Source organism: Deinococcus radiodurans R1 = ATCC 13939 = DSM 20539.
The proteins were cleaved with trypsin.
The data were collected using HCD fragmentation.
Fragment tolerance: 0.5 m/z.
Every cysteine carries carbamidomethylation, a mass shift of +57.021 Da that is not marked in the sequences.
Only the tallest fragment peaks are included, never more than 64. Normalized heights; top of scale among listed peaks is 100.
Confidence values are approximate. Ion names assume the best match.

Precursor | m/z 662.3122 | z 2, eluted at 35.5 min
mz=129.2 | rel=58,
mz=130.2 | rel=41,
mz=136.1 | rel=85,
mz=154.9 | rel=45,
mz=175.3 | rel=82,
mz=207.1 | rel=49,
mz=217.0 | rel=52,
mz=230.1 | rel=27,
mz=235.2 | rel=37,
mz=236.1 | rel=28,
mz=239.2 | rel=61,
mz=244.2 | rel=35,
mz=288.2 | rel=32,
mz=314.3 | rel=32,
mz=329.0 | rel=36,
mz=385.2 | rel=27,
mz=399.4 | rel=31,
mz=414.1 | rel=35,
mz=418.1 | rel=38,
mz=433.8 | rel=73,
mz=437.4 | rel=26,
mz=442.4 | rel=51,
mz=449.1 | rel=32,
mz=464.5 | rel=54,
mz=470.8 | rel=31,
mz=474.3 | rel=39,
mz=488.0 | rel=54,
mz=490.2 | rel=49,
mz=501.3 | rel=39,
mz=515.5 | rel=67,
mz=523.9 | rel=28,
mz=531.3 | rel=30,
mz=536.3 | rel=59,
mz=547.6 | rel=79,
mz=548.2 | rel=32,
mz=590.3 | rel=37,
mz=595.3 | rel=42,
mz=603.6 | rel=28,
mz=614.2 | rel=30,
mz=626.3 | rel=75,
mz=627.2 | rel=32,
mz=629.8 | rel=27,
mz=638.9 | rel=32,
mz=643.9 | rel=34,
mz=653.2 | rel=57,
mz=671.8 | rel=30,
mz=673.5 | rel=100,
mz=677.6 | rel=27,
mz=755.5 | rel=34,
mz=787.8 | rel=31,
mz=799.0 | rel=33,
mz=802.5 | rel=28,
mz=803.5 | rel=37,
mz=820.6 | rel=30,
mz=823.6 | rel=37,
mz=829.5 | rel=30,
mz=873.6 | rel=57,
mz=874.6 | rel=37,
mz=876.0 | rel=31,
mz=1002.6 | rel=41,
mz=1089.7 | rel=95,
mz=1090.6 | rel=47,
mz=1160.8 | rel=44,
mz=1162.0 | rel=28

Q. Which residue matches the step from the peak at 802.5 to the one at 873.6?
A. A residue mass of 71.0, that of alanine (A), matches the observed gap of 71.1.

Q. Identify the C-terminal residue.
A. It is arginine (R).

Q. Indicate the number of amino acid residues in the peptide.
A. Peptide length = 12 residues.

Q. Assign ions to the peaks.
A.
y1 175.3
y4 474.3
y6 673.5
y7 802.5
y8 873.6
y8^2 437.4
y9 1002.6
y10 1089.7
y11 1160.8
b2 235.2
p-H2O^2 653.2
y8 M+1 874.6
y10 M+1 1090.6
y11 M+1 1162.0

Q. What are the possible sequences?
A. YASEAEAQEAVR - 99%

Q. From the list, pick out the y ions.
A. y1, y4, y6, y7, y8, y9, y10 and y11.

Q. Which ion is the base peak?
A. m/z 673.5 is identified as y6, representing the last 6 residues (AQEAVR), charge 1+.

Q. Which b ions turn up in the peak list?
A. b2.